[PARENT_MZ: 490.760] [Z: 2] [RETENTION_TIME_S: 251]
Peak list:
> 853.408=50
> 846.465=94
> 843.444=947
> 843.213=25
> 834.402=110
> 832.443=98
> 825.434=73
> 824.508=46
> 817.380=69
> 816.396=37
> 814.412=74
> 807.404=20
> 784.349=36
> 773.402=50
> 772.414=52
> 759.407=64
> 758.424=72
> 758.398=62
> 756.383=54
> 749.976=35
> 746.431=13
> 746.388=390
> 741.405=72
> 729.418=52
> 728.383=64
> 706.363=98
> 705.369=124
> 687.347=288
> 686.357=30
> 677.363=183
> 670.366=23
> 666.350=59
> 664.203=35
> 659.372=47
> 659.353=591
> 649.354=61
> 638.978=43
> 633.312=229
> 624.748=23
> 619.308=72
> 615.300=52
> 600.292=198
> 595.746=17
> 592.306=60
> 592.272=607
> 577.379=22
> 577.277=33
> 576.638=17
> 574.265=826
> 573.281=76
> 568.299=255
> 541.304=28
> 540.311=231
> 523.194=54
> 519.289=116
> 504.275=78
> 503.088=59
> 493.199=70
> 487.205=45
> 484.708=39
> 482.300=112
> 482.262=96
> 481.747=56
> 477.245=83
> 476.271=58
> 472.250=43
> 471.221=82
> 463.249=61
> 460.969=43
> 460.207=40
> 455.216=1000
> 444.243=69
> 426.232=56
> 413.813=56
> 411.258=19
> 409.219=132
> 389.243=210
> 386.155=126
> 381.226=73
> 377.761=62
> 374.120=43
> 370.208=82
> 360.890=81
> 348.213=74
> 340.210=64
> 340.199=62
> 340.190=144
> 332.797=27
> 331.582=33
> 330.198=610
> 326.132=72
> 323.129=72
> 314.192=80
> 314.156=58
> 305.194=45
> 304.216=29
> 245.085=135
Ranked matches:
- HPLEDIEK, probability 99%
Theoretical neutral mass: 979.4975 Da
Matched intensity: 55%
Cleavages seen: 7 of 7
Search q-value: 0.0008
Measured neutral mass: 979.505 Da
Order taken from the database: none
Fragment assignments:
m/z 330.198: b3-H2O+
m/z 340.190: internal PLE
m/z 389.243: y3+
m/z 455.216: internal PLED
m/z 477.245: b4+
m/z 481.747: p-H2O++
m/z 487.205: internal EDIE
m/z 504.275: y4+
m/z 568.299: internal PLEDI
m/z 574.265: b5-H2O+
m/z 592.272: b5+
m/z 615.300: y5-H2O+
m/z 633.312: y5+
m/z 677.363: a6+
m/z 687.347: b6-H2O+
m/z 705.369: b6+
m/z 728.383: y6-H2O+
m/z 746.388: y6+
m/z 816.396: b7-H2O+
m/z 825.434: y7-H2O+
m/z 834.402: b7+
m/z 843.444: y7+

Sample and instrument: Digestion enzyme: trypsin.